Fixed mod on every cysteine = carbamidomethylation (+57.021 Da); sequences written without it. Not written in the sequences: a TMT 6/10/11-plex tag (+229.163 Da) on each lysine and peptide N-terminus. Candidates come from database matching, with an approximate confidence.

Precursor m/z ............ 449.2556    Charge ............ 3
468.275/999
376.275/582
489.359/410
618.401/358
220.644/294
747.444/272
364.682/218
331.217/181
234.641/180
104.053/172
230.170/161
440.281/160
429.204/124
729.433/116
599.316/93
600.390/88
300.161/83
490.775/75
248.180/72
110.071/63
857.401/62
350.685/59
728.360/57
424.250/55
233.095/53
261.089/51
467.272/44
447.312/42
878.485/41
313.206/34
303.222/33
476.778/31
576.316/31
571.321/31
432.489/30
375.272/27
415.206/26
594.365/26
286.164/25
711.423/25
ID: THMEELK, 0.99
Modifications: only the fixed ones
Calculated monoisotopic mass: 1344.7477 Da
Precursor mass error: -2.0 ppm
Cleavages seen: 6 of 6
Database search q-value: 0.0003
Protein: Septin-like protein (CTHT_0032480, G0S572)
Location: 454-460
Observed mass: 1344.745 Da
Annotated peaks:
mz,ion
376.275,y1
489.359,y2
618.401,y3
747.444,y4
878.485,y5
331.217,b1
468.275,b2
234.641,b2^2+
599.316,b3
300.161,b3^2+
728.360,b4
364.682,b4^2+
857.401,b5
429.204,b5^2+
600.390,y3-H2O
729.433,y4-H2O
303.222,a1
440.281,a2
571.321,a3
233.095,ME-CO internal
261.089,ME internal
104.053,M immonium
110.071,H immonium
230.170,cleaved tag

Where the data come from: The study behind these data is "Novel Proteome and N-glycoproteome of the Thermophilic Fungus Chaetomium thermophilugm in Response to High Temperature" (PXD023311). Sample origin: Thermochaetoides thermophila. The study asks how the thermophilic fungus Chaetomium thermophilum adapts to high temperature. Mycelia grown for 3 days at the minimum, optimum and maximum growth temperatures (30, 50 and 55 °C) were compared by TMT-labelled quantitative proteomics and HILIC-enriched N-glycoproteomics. Conditions of this sample: strain: CGMCC 3.17990; material: mycelium; medium: CCM medium; time: 3 days growth; temperature: 30, 50 and 55 °C mixed in one TMT set; fraction: 12. Proteins were cut into peptides with trypsin. Instrument = Q Exactive Plus; fragmentation = HCD.